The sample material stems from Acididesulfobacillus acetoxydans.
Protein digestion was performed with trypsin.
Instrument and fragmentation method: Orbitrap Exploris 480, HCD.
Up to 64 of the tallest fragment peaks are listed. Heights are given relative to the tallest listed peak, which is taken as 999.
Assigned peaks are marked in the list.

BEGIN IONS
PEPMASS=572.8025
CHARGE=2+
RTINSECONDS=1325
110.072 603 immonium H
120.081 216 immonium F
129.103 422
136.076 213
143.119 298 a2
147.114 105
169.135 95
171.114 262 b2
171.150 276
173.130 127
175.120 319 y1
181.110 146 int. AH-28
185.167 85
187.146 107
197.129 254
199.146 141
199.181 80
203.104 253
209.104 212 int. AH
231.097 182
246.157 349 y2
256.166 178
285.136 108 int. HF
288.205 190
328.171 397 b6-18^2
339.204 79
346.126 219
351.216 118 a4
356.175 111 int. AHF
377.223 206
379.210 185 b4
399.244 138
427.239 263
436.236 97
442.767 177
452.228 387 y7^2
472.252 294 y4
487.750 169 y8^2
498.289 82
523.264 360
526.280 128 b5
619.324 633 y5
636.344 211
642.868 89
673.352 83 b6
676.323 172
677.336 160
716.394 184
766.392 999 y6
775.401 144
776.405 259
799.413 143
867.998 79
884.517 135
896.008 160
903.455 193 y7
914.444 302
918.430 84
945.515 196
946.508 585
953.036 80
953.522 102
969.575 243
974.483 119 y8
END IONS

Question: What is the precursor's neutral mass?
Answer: It comes to 1143.590 Da, via (m/z − 1.00728) × 2.

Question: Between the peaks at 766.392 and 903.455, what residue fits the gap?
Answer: The match is histidine (H): gap 137.063, residue mass 137.059.

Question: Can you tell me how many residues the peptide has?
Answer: Length: 10 residues.

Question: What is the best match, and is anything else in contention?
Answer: GIAHFFPEAR
Confidence: confident
Apparently also in the isolation window: TEDYISGRFG (2+, m/z 572.77): b2 231.097, b3 346.126, y4 436.236, y5 523.264, y7 799.413, y8 914.444